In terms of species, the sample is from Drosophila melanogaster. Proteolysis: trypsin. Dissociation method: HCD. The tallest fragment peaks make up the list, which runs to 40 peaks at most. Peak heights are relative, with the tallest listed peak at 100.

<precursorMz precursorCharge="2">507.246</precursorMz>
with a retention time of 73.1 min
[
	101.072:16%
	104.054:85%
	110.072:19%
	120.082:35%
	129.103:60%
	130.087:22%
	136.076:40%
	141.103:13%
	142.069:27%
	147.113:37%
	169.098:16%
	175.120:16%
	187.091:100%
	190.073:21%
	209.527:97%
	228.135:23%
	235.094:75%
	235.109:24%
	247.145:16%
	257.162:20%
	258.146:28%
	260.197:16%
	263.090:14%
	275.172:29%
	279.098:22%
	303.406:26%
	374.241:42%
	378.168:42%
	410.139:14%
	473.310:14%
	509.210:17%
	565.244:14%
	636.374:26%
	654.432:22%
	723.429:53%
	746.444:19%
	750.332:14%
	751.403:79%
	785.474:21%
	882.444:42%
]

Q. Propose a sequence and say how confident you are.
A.
- MMDYVVQK | secure, 99%

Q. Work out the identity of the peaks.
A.
101.072	Imm-Q
104.054	Imm-M
129.103	y1-H2O
130.087	y1-NH3
136.076	Imm-Y
147.113	y1
228.135	VQ internal
235.094	a2
257.162	y2-H2O
258.146	y2-NH3
263.090	b2
275.172	y2
279.098	DY internal
374.241	y3
378.168	DYV internal
410.139	MDY internal
473.310	y4
509.210	MDYV internal
636.374	y5
751.403	y6
882.444	y7

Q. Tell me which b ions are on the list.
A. b2.

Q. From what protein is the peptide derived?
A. Carnitine O-Acetyl-Transferase, isoform A (CRAT, Q9VI16), residues 385 to 392; number of other genes with the same peptide: 1.

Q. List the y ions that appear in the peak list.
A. y1, y2, y3, y4, y5, y6 and y7.

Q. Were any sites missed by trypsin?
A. None were missed.